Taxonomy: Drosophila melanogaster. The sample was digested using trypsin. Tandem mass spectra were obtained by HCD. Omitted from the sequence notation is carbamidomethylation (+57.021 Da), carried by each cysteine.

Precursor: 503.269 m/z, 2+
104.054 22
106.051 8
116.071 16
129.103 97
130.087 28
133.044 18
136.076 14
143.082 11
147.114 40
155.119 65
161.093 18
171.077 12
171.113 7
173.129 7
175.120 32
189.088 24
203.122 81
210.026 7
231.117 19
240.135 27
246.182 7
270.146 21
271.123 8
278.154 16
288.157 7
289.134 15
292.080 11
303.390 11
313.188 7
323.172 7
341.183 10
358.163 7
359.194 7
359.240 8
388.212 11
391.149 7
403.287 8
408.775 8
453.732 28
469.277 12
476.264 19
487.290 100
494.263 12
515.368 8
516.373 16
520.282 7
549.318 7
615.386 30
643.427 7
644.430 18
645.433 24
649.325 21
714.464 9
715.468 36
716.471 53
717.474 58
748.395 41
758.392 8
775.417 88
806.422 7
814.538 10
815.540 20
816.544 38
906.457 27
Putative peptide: EKVEEIMK
P(correct): 0.90
Formula: C43H76N10O15S | Calculated mass: 1004.5212 Da | Explained intensity: 22% | Backbone bonds with an ion: 5 of 7 | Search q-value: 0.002 | Source protein: Mitochondrial proton/calcium exchanger protein (Letm1, P91927) | Observed mass: 1004.523 Da
Peak labels:
104.054 22 immonium M
106.051 8 ?
116.071 16 ?
129.103 97 y1-H2O
130.087 28 y1-NH3
133.044 18 ?
136.076 14 ?
143.082 11 ?
147.114 40 y1
155.119 65 ?
161.093 18 ?
171.077 12 ?
171.113 7 ?
173.129 7 ?
175.120 32 ?
189.088 24 ?
203.122 81 ?
210.026 7 ?
231.117 19 ?
240.135 27 b2-H2O
246.182 7 ?
270.146 21 ?
271.123 8 ?
278.154 16 y2
288.157 7 ?
289.134 15 ?
292.080 11 ?
303.390 11 ?
313.188 7 ?
323.172 7 ?
341.183 10 ?
358.163 7 ?
359.194 7 ?
359.240 8 ?
388.212 11 ?
391.149 7 ?
403.287 8 ?
408.775 8 ?
453.732 28 ?
469.277 12 ?
476.264 19 ?
487.290 100 ?
494.263 12 prec-H2O²⁺
515.368 8 ?
516.373 16 ?
520.282 7 y4
549.318 7 ?
615.386 30 ?
643.427 7 ?
644.430 18 ?
645.433 24 ?
649.325 21 y5
714.464 9 ?
715.468 36 ?
716.471 53 ?
717.474 58 ?
748.395 41 y6
758.392 8 ?
775.417 88 ?
806.422 7 ?
814.538 10 ?
815.540 20 ?
816.544 38 ?
906.457 27 ?